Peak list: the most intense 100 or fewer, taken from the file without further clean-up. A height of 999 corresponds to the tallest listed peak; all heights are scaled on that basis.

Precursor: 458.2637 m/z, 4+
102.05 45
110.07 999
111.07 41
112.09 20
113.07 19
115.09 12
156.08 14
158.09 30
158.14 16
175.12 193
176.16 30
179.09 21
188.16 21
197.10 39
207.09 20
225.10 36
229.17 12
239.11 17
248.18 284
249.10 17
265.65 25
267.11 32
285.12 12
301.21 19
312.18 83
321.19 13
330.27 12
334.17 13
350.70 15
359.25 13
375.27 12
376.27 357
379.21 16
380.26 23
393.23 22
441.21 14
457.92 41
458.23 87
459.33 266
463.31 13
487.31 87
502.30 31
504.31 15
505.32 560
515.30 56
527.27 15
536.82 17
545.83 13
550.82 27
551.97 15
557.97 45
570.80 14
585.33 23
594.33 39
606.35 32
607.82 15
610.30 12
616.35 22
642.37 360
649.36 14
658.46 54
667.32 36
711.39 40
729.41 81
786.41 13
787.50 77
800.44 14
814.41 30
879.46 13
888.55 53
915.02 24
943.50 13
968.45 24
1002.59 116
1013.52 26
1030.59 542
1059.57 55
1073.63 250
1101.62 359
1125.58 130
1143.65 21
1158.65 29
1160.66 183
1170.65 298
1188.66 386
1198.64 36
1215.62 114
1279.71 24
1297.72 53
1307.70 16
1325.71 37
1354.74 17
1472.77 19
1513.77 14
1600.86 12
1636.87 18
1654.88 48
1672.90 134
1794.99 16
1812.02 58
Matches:
#1 (+229.16)-AK(+229.16)EENASHEK(+229.16) 99%
Monoisotopic mass: 1829.0252 Da; Intensity explained: 66%; Protein: Uncharacterized protein (NEMVEDRAFT_v1g245153, A7SGM0); Protein's organism: Nematostella vectensis; Measured neutral mass: 1829.026 Da; Stretches of unproven order: E4-N5
Identified fragments:
376.27,y1+
505.32,y2+
642.37,y3+
729.41,y4+
800.44,y5+
301.21,b1+
658.46,b2+
787.50,b3+
1030.59,b5+
1101.62,b6+
1188.66,b7+
1325.71,b8+
359.25,y1-NH3+
487.31,y2-H2O+
711.39,y4-H2O+
1170.65,b7-H2O+
1307.70,b8-H2O+
1002.59,a5+
1073.63,a6+
1160.66,a7+
1297.72,a8+
197.10,int(SH-CO)
207.09,int(SH-H2O)
225.10,int(SH)
239.11,int(HE-CO)
249.10,int(HE-H2O)
267.11,int(HE)
616.35,int(K(+229.16)EE)
102.05,imm E
110.07,imm H
111.07,imm H iso1

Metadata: The biological source of the sample is Nematostella vectensis. Sample details: material: decellularized mesoglea (extracellular matrix). The digesting enzyme was trypsin. Measured on Q Exactive.